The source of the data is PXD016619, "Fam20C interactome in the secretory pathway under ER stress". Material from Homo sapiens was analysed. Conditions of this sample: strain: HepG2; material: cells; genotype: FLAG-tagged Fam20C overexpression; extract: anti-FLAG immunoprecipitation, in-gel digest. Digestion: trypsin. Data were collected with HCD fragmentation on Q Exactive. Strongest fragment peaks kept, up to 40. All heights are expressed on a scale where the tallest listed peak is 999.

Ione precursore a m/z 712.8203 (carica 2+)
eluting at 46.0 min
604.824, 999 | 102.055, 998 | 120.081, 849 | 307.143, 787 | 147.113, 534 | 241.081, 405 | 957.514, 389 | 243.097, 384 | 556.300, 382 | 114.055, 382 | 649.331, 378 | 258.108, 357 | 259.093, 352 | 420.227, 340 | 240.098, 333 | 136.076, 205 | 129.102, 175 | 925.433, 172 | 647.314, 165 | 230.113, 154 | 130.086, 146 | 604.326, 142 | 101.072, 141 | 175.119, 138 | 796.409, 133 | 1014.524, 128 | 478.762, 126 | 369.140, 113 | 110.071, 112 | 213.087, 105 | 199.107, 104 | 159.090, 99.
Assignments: y1 = 147.113; y2 = 307.143; y3 = 420.227; y5 = 649.331; y6 = 796.409; y7 = 925.433; b1 = 114.055; b2 = 243.097; y1-H2O = 129.102; y1-NH3 = 130.086; internal-TQ = 230.113; internal-EQ-H2O = 240.098; internal-EE-H2O = 241.081; internal-EQ = 258.108; internal-EE = 259.093; imm(Q) = 101.072; imm(E) = 102.055; imm(F) = 120.081
Peptide call: (ac)-AEEQEFTQLC(cam)K (0.99)
Mods: acetylation on the N-terminus and carbamidomethylation on C10
Chemical formula: C60H93N15O23S
Theoretical neutral mass: 1423.6289 Da
Explained intensity: 69%
Backbone bonds with an ion: 8 of 10